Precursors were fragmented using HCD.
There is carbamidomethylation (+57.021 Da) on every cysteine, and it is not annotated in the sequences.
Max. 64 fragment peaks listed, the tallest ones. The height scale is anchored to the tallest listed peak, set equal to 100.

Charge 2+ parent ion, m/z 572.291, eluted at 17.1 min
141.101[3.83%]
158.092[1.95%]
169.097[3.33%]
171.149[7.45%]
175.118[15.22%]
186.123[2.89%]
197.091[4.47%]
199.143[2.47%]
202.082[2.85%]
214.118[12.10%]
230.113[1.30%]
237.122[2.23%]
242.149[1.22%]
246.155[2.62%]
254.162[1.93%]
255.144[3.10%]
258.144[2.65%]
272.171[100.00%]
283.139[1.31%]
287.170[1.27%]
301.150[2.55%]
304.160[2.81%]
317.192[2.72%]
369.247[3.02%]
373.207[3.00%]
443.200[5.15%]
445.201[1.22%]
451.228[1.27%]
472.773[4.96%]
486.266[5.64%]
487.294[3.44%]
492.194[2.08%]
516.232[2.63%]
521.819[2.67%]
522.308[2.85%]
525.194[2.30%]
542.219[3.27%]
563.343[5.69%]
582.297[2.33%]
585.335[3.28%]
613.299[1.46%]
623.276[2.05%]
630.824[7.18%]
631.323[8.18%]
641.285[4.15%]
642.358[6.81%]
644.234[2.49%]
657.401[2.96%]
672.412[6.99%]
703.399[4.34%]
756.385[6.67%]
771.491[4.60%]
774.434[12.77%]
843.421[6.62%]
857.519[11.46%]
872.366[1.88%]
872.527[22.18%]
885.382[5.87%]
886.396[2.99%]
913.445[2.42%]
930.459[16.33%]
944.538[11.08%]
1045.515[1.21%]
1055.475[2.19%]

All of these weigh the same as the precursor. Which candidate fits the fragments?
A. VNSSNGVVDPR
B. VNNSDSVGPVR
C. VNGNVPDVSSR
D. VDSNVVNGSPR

Candidate A: VNSSNGVVDPR. Compare the matched b and y ions: 9 for A, 3 for B, 3 for C and 2 for D.

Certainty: very high, 99%
Explained peaks: y1-17 (158.092), int(VV-28) (171.149), y1 (175.118), a2 (186.123), b2-17 (197.091), int(VV) (199.143), int(NS) (202.082), b2 (214.118), y2-18 (254.162), y2-17 (255.144), y2 (272.171), b3-18 (283.139), b3 (301.150), y4 (486.266), b6-17 (542.219), y5 (585.335), b7-17 (641.285), y6 (642.358), y8 (843.421), y9 (930.459)